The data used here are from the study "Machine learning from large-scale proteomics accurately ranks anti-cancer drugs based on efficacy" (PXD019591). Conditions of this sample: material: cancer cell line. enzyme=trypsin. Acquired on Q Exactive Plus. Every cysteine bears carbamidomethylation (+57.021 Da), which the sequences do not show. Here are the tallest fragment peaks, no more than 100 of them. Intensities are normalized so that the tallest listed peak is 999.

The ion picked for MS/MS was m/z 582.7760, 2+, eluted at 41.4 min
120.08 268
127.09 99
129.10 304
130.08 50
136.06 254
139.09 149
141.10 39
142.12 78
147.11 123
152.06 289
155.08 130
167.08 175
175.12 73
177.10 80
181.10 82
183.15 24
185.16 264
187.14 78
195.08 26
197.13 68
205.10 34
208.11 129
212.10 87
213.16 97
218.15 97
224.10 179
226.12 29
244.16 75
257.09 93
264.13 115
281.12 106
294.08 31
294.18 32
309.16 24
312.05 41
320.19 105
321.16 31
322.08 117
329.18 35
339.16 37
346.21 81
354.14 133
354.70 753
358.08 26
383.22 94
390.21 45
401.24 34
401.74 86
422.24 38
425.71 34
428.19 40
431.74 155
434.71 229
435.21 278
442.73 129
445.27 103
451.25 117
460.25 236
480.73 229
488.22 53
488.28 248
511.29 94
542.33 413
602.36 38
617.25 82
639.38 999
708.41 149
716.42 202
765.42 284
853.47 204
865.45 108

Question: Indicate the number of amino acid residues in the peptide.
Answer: It contains 11 residues.

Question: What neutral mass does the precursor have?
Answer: 1163.537 Da [(m/z − 1.00728) × 2].

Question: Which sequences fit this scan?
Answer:
1) FGPGS(+79.97)PPVQAK (confidence 0.99)

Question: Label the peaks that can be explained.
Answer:
- 147.11: y1
- 218.15: y2
- 346.21: y3
- 445.27: y4
- 542.33: y5
- 639.38: y6
- 320.19: y6++
- 480.73: y9++
- 205.10: b2
- 129.10: y1-H2O
- 329.18: y3-NH3
- 708.41: y7-H3PO4
- 354.70: y7-H3PO4++
- 765.42: y8-H3PO4
- 383.22: y8-H3PO4++
- 431.74: y9-H3PO4++
- 460.25: y10-H3PO4++
- 428.19: b5-H3PO4
- 177.10: a2
- 127.09: int(GP-CO)
- 155.08: int(GP)
- 197.13: int(PV)
- 212.10: int(GPG)
- 294.18: int(PPV)
- 322.08: int(PGS(+79.97))
- 422.24: int(PPVQ)
- 120.08: immonium F

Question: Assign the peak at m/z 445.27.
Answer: The identity of the m/z 445.27 peak is y4: the last 4 residues (VQAK), charge 1+.

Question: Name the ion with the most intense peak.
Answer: The signal at m/z 639.38 is annotated y6: the last 6 residues (PPVQAK), charge 1+.

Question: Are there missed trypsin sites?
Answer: None present.

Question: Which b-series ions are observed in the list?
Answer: b2.